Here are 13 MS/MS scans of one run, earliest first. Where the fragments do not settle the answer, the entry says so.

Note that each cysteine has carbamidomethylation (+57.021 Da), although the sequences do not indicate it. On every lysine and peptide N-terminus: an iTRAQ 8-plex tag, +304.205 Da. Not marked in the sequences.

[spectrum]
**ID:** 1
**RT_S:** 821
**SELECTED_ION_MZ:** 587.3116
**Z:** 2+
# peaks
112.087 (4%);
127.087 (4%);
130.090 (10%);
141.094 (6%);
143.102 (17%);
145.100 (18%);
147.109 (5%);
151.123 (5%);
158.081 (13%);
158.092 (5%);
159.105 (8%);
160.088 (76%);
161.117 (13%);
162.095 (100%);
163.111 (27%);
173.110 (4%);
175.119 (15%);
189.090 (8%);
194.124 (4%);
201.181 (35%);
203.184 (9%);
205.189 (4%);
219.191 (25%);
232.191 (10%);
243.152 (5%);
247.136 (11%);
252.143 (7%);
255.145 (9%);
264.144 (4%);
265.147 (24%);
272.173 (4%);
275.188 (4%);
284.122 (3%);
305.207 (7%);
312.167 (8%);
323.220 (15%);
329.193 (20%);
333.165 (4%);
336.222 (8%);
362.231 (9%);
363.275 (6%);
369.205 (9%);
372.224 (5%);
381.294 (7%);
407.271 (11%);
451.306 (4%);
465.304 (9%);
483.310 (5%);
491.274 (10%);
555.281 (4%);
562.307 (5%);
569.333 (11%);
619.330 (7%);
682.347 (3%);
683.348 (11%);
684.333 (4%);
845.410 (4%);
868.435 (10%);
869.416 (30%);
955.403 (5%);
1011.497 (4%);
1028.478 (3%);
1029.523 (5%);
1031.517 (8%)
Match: GEAGPQ[+0.9840]GPR
P(correct): 90%
Calculated monoisotopic mass: 1172.6093 Da
From protein: Collagen alpha-1(I) chain (COL1A1, P02452)
Neutral mass: 1172.609 Da
Fragment matches: 175.12 is y1 | 272.17 is y2 | 329.19 is y3 | 555.28 is y5 | 683.35 is y7 | 362.23 is b1 | 491.27 is b2 | 562.31 is b3 | 619.33 is b4 | 845.41 is b6 | 158.09 is y1-17 | 255.15 is y2-17 | 312.17 is y3-17 | 112.09 is imm. R-17

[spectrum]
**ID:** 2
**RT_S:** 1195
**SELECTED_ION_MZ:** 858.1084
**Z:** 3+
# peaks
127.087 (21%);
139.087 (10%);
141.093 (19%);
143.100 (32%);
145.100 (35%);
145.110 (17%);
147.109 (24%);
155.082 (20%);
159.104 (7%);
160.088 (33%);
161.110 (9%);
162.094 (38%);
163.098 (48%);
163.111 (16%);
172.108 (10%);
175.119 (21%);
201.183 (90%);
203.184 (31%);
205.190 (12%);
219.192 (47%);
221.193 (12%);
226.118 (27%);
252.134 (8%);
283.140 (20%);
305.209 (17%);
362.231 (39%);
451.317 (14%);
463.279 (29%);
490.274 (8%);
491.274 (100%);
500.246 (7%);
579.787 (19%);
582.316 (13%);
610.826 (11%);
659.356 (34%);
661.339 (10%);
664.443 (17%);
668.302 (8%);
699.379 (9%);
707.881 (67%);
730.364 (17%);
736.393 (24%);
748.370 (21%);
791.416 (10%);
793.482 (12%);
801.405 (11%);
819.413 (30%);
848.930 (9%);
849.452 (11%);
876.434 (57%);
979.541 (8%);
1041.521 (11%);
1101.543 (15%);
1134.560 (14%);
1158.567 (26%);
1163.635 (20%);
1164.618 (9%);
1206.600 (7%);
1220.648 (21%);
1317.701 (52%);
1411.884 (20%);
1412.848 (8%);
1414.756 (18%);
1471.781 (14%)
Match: GEP[+15.9949]GSAGPQGPPGPSGEEGKR
P(correct): 75%
Neutral mass: 2571.303 Da
Fragment matches: 175.12 is y1 | 664.44 is y3 | 793.48 is y4 | 979.54 is y6 | 490.27 is y6(2+) | 1163.64 is y8 | 582.32 is y8(2+) | 1220.65 is y9 | 610.83 is y9(2+) | 1317.70 is y10 | 659.36 is y10(2+) | 1414.76 is y11 | 707.88 is y11(2+) | 1471.78 is y12 | 736.39 is y12(2+) | 1041.52 is y19(2+) | 362.23 is b1 | 491.27 is b2 | 661.34 is b4 | 748.37 is b5 | 819.41 is b6 | 876.43 is b7 | 1101.54 is b9 | 1158.57 is b10 | 699.38 is y11-17(2+) | 791.42 is y13-18(2+) | 730.36 is b5-18 | 801.41 is b6-18 | 463.28 is a2 | 127.09 is GP-28 internal | 155.08 is GP internal | 226.12 is PQ internal | 252.13 is GPP internal | 283.14 is GPQ internal | 305.21 is cleaved tag

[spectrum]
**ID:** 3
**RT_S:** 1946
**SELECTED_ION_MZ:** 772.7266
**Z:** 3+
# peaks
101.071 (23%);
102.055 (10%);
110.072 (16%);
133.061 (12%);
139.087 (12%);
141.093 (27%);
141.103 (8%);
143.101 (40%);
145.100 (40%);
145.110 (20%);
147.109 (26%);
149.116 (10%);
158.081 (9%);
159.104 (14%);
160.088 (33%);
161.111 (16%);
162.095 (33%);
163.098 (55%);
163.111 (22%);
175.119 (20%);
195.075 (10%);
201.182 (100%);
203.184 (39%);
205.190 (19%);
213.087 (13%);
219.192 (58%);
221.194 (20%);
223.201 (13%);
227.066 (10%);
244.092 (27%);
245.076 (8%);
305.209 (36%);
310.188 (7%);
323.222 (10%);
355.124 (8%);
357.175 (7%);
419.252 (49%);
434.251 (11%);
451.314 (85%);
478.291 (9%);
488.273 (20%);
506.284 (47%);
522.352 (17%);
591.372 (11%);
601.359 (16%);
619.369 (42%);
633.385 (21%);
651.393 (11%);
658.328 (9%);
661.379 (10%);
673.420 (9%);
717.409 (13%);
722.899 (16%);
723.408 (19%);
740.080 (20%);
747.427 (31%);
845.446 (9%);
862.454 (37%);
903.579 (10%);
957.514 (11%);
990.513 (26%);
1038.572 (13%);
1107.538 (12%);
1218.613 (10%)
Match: NSIQWEKAEDNGCR at M+1
P(correct): 70%
Neutral mass: 2315.158 Da (M+1 peak)
Fragment matches: 175.12 is y1 | 419.25 is b1 | 506.28 is b2 | 619.37 is b3 | 747.43 is b4 | 488.27 is b2-18 | 601.36 is b3-18 | 478.29 is a2 | 591.37 is a3 | 101.07 is imm. Q | 102.06 is imm. E | 305.21 is cleaved tag

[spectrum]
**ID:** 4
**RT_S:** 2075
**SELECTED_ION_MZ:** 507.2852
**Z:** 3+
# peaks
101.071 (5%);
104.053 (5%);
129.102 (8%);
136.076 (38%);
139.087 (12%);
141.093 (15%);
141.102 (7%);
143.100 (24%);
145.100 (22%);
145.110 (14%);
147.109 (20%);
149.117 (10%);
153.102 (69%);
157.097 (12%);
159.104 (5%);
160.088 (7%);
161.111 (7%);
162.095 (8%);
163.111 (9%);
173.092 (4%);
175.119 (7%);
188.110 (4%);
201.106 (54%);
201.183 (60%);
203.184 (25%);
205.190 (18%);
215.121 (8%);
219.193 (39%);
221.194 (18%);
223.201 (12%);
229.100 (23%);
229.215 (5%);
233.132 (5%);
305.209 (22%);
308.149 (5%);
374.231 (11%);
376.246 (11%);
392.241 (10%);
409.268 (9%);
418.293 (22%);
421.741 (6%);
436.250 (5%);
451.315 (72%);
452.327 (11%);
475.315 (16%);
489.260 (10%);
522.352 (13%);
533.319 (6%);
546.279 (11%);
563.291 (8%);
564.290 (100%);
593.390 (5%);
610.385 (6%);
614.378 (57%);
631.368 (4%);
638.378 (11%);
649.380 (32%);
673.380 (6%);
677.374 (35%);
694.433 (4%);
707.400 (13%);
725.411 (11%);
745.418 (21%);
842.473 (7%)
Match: SDGIPMYK at M+1
P(correct): 99%
Calculated monoisotopic mass: 1517.8373 Da
From protein: Testin (TES, Q9UGI8)
Neutral mass: 1518.834 Da (M+1 peak)
Fragment matches: 451.32 is y1 | 614.38 is y2 | 745.42 is y3 | 842.47 is y4 | 421.74 is y4(2+) | 392.24 is b1 | 564.29 is b3 | 677.37 is b4 | 489.26 is b2-18 | 546.28 is b3-18 | 649.38 is a4 | 104.05 is imm. M | 136.08 is imm. Y | 305.21 is cleaved tag

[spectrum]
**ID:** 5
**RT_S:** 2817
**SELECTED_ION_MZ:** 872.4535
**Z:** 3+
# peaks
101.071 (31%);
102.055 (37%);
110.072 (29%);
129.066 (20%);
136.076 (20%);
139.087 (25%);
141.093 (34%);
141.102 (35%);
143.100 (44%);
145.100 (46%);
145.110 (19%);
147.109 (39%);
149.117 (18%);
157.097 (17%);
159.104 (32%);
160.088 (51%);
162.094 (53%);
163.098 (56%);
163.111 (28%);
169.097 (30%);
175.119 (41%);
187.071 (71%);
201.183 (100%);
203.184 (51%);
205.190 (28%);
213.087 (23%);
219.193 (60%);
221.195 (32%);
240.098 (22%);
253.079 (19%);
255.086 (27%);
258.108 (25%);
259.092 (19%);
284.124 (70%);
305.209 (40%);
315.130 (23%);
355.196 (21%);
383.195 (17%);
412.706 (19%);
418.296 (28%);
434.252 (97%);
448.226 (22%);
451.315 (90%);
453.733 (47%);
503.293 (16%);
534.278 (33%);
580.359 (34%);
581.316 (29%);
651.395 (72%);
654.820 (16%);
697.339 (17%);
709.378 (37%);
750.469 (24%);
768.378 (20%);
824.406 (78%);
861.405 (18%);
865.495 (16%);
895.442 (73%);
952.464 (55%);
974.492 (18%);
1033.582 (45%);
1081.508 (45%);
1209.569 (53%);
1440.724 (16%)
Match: EFQDAGEQVVSSPADVAEK at M+1
P(correct): 99%
Calculated monoisotopic mass: 2613.3383 Da
From protein: 3-hydroxyisobutyrate dehydrogenase, mitochondrial (HIBADH, P31937)
Neutral mass: 2614.339 Da (M+1 peak)
Fragment matches: 451.32 is y1 | 580.36 is y2 | 651.40 is y3 | 750.47 is y4 | 865.50 is y5 | 1033.58 is y7 | 434.25 is b1 | 581.32 is b2 | 709.38 is b3 | 824.41 is b4 | 895.44 is b5 | 952.46 is b6 | 1081.51 is b7 | 1209.57 is b8 | 240.10 is AGE-18 internal | 258.11 is AGE internal | 284.12 is PAD internal | 315.13 is QDA internal | 101.07 is imm. Q | 102.06 is imm. E | 305.21 is cleaved tag

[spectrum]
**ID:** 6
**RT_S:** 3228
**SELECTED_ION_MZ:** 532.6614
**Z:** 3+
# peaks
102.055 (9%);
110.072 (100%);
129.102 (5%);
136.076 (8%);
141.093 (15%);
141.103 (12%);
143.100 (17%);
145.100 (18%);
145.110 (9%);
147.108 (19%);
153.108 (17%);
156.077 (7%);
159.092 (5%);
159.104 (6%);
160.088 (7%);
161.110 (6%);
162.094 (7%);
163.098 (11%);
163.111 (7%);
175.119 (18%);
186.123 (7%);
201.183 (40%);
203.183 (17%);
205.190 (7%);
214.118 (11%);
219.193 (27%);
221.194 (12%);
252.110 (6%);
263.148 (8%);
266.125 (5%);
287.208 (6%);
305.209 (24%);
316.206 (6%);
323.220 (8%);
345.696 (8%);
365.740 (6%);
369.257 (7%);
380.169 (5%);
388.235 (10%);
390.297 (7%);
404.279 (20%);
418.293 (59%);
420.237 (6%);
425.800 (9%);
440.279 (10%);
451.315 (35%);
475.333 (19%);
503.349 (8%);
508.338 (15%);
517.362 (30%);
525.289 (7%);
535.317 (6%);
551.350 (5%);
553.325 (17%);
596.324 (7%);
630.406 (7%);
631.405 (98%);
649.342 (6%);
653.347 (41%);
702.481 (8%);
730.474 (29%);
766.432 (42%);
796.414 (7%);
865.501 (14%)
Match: LVNVVLGAHNVR at M+1
P(correct): 99%
Calculated monoisotopic mass: 1593.9622 Da
From protein: Myeloblastin (PRTN3, P24158)
Neutral mass: 1594.962 Da (M+1 peak)
Fragment matches: 175.12 is y1 | 388.24 is y3 | 525.29 is y4 | 263.15 is y4(2+) | 596.32 is y5 | 653.35 is y6 | 766.43 is y7 | 865.50 is y8 | 418.29 is b1 | 517.36 is b2 | 631.41 is b3 | 730.47 is b4 | 390.30 is a1 | 702.48 is a4 | 186.12 is VN-28 internal | 214.12 is VN internal | 252.11 is HN internal | 266.13 is GAH internal | 380.17 is GAHN internal | 110.07 is imm. H

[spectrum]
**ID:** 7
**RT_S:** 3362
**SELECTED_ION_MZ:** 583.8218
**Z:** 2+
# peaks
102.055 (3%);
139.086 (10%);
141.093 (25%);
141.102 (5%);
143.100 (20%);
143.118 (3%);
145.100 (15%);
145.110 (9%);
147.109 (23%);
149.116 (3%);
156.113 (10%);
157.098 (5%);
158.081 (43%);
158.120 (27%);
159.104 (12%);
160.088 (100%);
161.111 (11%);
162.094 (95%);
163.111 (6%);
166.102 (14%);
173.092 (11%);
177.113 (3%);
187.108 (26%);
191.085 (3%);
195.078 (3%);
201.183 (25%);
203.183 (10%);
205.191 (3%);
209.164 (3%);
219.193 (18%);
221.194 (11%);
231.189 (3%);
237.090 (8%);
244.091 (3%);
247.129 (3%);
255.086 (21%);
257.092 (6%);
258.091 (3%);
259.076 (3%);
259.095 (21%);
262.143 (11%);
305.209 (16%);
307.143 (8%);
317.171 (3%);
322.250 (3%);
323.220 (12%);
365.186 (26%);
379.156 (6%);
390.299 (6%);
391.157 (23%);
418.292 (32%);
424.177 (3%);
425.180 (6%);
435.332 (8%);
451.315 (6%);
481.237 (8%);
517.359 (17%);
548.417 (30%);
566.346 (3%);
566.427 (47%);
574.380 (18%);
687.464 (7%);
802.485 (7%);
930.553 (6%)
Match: IVGLDQM[+15.9949]A
P(correct): 75%
Neutral mass: 1165.629 Da
Fragment matches: 237.09 is y2 | 418.29 is b1 | 517.36 is b2 | 574.38 is b3 | 687.46 is b4 | 802.49 is b5 | 930.55 is b6 | 173.09 is y2-64 | 390.30 is a1 | 305.21 is cleaved tag

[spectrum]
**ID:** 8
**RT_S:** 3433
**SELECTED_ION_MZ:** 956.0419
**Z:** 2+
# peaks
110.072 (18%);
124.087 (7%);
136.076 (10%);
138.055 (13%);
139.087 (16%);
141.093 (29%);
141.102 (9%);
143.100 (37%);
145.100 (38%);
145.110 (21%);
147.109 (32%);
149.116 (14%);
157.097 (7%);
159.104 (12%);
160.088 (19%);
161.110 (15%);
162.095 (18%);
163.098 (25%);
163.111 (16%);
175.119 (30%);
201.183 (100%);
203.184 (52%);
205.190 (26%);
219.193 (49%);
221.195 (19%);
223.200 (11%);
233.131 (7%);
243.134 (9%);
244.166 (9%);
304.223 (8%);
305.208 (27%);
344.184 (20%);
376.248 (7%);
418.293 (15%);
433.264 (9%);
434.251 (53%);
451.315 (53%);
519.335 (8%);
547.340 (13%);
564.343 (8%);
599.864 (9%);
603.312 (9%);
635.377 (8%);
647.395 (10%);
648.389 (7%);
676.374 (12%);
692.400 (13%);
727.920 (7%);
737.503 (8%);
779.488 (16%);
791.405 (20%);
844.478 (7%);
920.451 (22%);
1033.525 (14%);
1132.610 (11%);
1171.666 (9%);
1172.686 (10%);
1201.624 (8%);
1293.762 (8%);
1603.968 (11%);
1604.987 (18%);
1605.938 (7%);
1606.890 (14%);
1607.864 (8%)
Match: Q[+0.9840]LEDELVSLQK
P(correct): 99%
Calculated monoisotopic mass: 1910.0822 Da
From protein: Tropomyosin alpha-1 chain (TPM1, P09493)
Neutral mass: 1910.069 Da
Fragment matches: 451.32 is y1 | 779.49 is y4 | 434.25 is b1 | 547.34 is b2 | 676.37 is b3 | 791.41 is b4 | 920.45 is b5 | 1033.53 is b6 | 1132.61 is b7 | 1201.62 is b8-18 | 519.34 is a2 | 648.39 is a3 | 305.21 is cleaved tag

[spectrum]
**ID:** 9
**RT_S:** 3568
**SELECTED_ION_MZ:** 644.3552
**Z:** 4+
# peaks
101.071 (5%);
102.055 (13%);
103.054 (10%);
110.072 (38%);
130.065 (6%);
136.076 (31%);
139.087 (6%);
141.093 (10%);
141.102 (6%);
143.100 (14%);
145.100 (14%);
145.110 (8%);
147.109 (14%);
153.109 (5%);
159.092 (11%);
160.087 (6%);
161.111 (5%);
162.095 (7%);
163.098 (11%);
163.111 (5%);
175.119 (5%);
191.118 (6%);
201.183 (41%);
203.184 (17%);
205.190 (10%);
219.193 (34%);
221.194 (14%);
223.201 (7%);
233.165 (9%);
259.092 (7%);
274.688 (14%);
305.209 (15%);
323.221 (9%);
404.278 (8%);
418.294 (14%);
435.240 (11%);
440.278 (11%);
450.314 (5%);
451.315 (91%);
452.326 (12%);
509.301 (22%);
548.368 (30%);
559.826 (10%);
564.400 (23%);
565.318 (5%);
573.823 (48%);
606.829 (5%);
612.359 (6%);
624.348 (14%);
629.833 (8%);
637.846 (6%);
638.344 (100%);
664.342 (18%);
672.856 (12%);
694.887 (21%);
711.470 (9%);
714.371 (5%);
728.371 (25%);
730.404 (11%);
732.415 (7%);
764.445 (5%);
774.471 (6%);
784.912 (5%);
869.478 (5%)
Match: VQEAHLTEDQIFYFPK at M+1
P(correct): 99%
Calculated monoisotopic mass: 2572.3787 Da
From protein: Complement component C8 gamma chain (C8G, P07360)
Neutral mass: 2573.392 Da (M+1 peak)
Fragment matches: 451.32 is y1 | 548.37 is y2 | 274.69 is y2(2+) | 559.83 is y6(2+) | 638.34 is y13(3+) | 404.28 is b1 | 732.42 is b4 | 869.48 is b5 | 435.24 is b5(2+) | 606.83 is b8(2+) | 664.34 is b9(2+) | 728.37 is b10(2+) | 784.91 is b11(2+) | 672.86 is y8-17(2+) | 101.07 is imm. Q | 102.06 is imm. E | 110.07 is imm. H | 136.08 is imm. Y | 305.21 is cleaved tag

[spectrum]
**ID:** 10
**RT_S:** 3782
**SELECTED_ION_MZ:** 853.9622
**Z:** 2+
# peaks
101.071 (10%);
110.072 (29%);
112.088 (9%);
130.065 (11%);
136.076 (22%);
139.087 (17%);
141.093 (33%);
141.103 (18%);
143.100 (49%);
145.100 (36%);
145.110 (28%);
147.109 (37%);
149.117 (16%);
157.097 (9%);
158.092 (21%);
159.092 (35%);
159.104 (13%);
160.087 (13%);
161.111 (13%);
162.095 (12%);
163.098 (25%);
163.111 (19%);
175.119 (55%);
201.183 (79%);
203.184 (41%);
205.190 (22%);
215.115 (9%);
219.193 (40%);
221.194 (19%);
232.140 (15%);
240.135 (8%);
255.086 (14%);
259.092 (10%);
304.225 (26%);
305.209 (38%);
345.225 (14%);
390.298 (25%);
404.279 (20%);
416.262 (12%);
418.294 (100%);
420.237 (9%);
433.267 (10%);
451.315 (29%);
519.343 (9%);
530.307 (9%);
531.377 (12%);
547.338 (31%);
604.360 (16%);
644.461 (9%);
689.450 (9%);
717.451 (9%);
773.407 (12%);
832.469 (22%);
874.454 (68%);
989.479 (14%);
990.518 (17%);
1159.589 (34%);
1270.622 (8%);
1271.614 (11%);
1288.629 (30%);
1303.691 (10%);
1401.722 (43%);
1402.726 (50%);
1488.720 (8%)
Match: LEGLDTGWNALGR at M+1
P(correct): 99%
Calculated monoisotopic mass: 1704.9102 Da
From protein: Spectrin beta chain, erythrocytic (SPTB, P11277)
Neutral mass: 1705.910 Da (M+1 peak)
Fragment matches: 175.12 is y1 | 232.14 is y2 | 345.23 is y3 | 416.26 is y4 | 530.31 is y5 | 773.41 is y7 | 874.45 is y8 | 989.48 is y9 | 1159.59 is y11 | 1288.63 is y12 | 418.29 is b1 | 547.34 is b2 | 604.36 is b3 | 717.45 is b4 | 832.47 is b5 | 158.09 is y1-17 | 215.12 is y2-17 | 1270.62 is y12-18 | 1271.61 is y12-17 | 390.30 is a1 | 519.34 is a2 | 689.45 is a4 | 112.09 is imm. R-17 | 159.09 is imm. W

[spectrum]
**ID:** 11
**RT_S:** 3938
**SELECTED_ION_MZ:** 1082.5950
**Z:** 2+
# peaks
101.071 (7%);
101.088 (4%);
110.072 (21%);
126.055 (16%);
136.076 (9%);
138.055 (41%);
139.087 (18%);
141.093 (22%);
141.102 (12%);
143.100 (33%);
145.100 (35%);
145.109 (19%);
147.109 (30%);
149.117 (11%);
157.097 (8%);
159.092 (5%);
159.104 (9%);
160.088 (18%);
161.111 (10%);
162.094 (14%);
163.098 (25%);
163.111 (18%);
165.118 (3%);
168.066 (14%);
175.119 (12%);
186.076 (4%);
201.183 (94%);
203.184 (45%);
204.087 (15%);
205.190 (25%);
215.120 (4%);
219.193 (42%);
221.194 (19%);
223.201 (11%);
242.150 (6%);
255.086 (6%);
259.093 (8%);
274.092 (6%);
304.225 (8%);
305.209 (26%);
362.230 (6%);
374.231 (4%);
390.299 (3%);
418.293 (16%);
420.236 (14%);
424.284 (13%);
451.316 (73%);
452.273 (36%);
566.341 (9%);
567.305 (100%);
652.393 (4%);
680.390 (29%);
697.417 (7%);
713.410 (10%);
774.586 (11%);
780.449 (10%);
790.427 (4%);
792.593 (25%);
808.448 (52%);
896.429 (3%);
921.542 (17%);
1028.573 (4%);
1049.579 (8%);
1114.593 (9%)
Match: FDLQIQSSNLFDK at M+1
P(correct): 99%
Calculated monoisotopic mass: 2162.1833 Da
From protein: Integrin alpha-V (ITGAV, P06756)
Neutral mass: 2163.175 Da (M+1 peak)
Fragment matches: 451.32 is y1 | 566.34 is y2 | 713.41 is y3 | 1114.59 is y7 | 452.27 is b1 | 567.31 is b2 | 680.39 is b3 | 808.45 is b4 | 921.54 is b5 | 1049.58 is b6 | 790.43 is b4-18 | 424.28 is a1 | 652.39 is a3 | 780.45 is a4 | 101.07 is imm. Q | 305.21 is cleaved tag

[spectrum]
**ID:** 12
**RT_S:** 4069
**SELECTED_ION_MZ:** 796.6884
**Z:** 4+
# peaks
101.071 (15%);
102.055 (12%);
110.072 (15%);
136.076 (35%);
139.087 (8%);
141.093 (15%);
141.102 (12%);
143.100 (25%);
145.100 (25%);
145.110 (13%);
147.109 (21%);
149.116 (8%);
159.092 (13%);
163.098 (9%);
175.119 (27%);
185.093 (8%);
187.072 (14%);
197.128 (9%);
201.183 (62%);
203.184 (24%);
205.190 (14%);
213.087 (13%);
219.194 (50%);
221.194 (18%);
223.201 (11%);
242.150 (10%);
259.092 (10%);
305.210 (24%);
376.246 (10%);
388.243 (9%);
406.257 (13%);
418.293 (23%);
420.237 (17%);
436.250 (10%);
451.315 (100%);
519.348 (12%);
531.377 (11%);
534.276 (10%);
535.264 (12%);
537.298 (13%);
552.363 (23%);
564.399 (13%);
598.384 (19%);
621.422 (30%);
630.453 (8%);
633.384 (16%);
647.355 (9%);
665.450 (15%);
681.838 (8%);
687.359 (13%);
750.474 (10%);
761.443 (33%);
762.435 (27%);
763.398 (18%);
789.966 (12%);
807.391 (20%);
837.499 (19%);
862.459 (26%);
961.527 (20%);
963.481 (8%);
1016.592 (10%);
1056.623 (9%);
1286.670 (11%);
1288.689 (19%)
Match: TLNQPDSQLQLTTGN[+0.9840]GLFLSEGLK
P(correct): 55%
Close rivals: TLNQPDSQ[+0.9840]LQLTTGNGLFLSEGLK (10%); TLNQPDSQLQ[+0.9840]LTTGNGLFLSEGLK (10%); TLNQPDSQLQLTTGNGLFLSEGLK at M+1 (5%)
From protein: Alpha-1-antitrypsin (SERPINA1, P01009)
Neutral mass: 3182.724 Da
Fragment matches under the best match: 451.32 is y1 | 564.40 is y2 | 621.42 is y3 | 750.47 is y4 | 837.50 is y5 | 406.26 is b1 | 519.35 is b2 | 633.38 is b3 | 761.44 is b4 | 101.07 is imm. Q | 102.06 is imm. E | 305.21 is cleaved tag

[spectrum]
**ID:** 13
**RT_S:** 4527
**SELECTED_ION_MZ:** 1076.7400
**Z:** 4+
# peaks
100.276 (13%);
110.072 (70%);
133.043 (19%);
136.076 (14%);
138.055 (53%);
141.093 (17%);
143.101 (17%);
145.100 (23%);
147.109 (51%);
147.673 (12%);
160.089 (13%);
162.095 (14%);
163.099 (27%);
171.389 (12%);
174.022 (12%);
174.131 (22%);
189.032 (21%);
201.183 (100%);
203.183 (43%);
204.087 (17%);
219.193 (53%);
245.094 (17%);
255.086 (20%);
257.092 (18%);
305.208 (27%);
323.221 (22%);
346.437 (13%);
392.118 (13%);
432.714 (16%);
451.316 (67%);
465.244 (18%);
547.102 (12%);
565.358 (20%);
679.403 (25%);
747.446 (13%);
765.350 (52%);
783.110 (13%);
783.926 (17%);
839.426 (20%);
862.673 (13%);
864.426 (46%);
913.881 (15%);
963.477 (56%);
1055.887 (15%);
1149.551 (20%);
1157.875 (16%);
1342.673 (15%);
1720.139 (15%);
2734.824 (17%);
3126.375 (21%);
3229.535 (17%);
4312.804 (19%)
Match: CGENVVGEGTGCTAMDQVFHVDCFTCIICNNK at M+3
P(correct): 85%
Close rivals: CGENVVGEGTGCTAMDQ[+0.9840]VFHVDCFTCIICNNK at M+2 (5%)
Calculated monoisotopic mass: 4299.9399 Da
From protein: Lipoma-preferred partner (LPP, Q93052)
Neutral mass: 4302.931 Da (M+3 peak)
Fragment matches under the best match: 451.32 is y1 | 565.36 is y2 | 679.40 is y3 | 839.43 is y4 | 465.24 is b1 | 765.35 is b4 | 864.43 is b5 | 963.48 is b6 | 1149.55 is b8 | 110.07 is imm. H | 133.04 is imm. C(cam)

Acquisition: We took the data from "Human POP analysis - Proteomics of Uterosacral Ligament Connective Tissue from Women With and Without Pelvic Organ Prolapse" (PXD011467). The sample derives from Homo sapiens. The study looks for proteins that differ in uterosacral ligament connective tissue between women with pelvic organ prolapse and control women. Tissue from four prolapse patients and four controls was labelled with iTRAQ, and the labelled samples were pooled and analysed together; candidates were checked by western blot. Sample conditions: material: uterosacral ligament connective tissue. Digestion protease: trypsin. These spectra were measured on Q Exactive.